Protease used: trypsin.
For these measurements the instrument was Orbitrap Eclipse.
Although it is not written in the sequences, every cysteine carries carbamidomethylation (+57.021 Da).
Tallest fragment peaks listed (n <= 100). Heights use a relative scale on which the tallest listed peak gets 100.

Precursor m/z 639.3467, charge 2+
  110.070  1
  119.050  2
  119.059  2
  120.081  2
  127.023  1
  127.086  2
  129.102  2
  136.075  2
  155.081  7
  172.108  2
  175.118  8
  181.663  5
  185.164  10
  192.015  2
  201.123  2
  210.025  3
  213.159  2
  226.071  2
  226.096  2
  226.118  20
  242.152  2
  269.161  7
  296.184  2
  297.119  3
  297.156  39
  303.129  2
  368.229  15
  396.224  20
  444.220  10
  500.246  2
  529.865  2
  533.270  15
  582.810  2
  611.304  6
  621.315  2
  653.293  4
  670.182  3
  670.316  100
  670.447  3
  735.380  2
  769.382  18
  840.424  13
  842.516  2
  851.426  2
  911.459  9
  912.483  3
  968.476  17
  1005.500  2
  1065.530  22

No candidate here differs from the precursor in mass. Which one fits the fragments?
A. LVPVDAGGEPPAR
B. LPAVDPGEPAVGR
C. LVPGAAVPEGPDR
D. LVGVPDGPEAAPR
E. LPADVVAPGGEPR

LVPGAAVPEGPDR, candidate C. b and y ions with a match: 6 for A, 2 for B, 11 for C, 5 for D and 2 for E.

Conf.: secure
Matched peaks:
m/z 127.086: internal PG-CO
m/z 155.081: internal PG
m/z 175.118: y1+
m/z 185.164: a2+
m/z 213.159: b2+
m/z 226.118: internal PGA
m/z 242.152: internal AAV
m/z 297.156: internal PGAA
m/z 396.224: internal PGAAV
m/z 444.220: y4+
m/z 533.270: y11++
m/z 582.810: y12++
m/z 653.293: y6-NH3+
m/z 670.316: y6+
m/z 769.382: y7+
m/z 840.424: y8+
m/z 911.459: y9+
m/z 968.476: y10+
m/z 1065.530: y11+